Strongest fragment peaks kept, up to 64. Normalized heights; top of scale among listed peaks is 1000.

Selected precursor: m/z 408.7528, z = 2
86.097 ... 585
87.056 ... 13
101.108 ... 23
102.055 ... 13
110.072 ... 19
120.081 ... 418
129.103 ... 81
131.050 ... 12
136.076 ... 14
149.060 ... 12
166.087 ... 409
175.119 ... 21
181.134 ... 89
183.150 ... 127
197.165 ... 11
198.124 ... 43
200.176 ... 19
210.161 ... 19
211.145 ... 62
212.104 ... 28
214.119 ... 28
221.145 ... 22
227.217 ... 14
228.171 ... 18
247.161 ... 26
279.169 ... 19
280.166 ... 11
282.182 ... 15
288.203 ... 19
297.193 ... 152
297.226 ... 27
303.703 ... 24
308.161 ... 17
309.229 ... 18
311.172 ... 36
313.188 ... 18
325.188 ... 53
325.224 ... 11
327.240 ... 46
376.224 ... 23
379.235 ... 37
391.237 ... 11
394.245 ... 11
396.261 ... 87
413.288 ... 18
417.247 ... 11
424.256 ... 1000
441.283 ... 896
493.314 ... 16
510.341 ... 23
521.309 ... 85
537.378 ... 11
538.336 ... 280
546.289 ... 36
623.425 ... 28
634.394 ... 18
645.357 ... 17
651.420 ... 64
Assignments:
86.10  immonium L/I
87.06  immonium N
101.11  a_1
120.08  immonium F
166.09  y_1
200.18  a_2
210.16  b_2-H2O
211.15  b_2-NH3
212.10  int(NP)
214.12  int(VN)
221.15  b_4^2
228.17  b_2
279.17  y_2
309.23  b_3-H2O
311.17  int(VNP)
313.19  int(VVN)
325.19  int(NPL)
327.24  b_3
376.22  y_3
413.29  a_4
424.26  b_4-NH3
441.28  b_4
510.34  a_5
521.31  b_5-NH3
538.34  b_5
623.43  a_6
634.39  b_6-NH3
651.42  b_6
Call: KVVNPLF
Estimated confidence: 95%
Modifications: none; Elemental formula: C40H65N9O9; Theoretical neutral mass: 815.4905 Da; Error: +0.6 ppm; Explained intensity: 81%; Bond coverage: 5 of 6; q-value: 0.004; Cleavage: one end was not made by the enzyme; Stretches of unproven order: K1-V2

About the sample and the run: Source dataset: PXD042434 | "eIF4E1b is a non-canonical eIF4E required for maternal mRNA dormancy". The specimen is from Danio rerio. Peptides were generated by digestion with trypsin. Fragmentation = HCD.